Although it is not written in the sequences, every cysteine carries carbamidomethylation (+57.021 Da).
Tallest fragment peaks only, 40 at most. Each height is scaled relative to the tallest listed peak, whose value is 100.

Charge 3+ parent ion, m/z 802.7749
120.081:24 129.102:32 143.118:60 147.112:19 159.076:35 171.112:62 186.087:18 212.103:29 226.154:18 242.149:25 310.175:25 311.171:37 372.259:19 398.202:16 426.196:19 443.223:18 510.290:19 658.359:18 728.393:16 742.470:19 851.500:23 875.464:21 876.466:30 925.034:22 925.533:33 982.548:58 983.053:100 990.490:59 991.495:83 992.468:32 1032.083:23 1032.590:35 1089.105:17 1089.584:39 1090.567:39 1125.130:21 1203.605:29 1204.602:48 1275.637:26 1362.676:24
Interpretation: ASANVDFAFSLYKHLVALSPKK, probability 90%
PTMs: none
Molecular formula: C113H176N28O30
Calculated mass: 2405.3107 Da
Explained intensity: 39%
Protein match: Corticosteroid-binding globulin (SERPINA6, P08185)
Species: Homo sapiens
Neutral mass: 2405.303 Da
Peak annotations: 147.112 (y1), 372.259 (y3), 851.500 (y15(2+)), 925.034 (y16(2+)), 982.548 (y17(2+)), 1032.083 (y18(2+)), 1089.105 (y19(2+)), 159.076 (b2), 443.223 (b5), 129.102 (y1-18), 212.103 (b3-18), 426.196 (b5-17), 120.081 (imm(F)), 925.533 (y16(2+) 13C), 983.053 (y17(2+) 13C), 1032.590 (y18(2+) 13C)

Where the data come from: The sample comes from Homo sapiens. MS/MS fragmentation: HCD.